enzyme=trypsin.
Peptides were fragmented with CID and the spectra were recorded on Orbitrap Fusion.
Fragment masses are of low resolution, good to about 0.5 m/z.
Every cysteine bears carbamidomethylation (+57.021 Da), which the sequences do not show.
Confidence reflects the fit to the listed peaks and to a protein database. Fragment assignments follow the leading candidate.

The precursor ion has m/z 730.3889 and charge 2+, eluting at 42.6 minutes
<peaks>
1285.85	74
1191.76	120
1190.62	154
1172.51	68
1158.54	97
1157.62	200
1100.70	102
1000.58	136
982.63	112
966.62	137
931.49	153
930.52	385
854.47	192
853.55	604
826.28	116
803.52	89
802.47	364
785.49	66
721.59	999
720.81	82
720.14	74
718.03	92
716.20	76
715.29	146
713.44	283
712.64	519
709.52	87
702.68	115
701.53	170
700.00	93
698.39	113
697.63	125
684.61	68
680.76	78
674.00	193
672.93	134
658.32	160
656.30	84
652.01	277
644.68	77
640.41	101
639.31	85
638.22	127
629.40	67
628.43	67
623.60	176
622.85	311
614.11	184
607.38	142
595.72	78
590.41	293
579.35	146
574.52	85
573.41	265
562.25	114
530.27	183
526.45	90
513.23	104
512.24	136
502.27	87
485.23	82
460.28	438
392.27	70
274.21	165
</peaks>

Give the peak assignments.
mz,ion
274.21,y2
460.28,y4
573.41,y5
701.53,y6
802.47,y7
930.52,y8
1100.70,y10
1157.62,y11
579.35,y11^2+
622.85,y12^2+
530.27,b6
658.32,b7
1000.58,b10
1285.85,b13
785.49,y7-NH3
512.24,b6-H2O
640.41,b7-H2O
502.27,a6
721.59,p-H2O^2+
574.52,y5 isotope
803.52,y7 isotope
931.49,y8 isotope
1158.54,y11 isotope

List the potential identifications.
NTSGGIQTQLGEVR
Match confidence: 0.99
Alternative assignments: none

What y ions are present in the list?
y2, y4, y5, y6, y7, y8, y10, y11 and y12.

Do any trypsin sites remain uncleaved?
There are none.

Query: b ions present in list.
b6, b7, b10 and b13.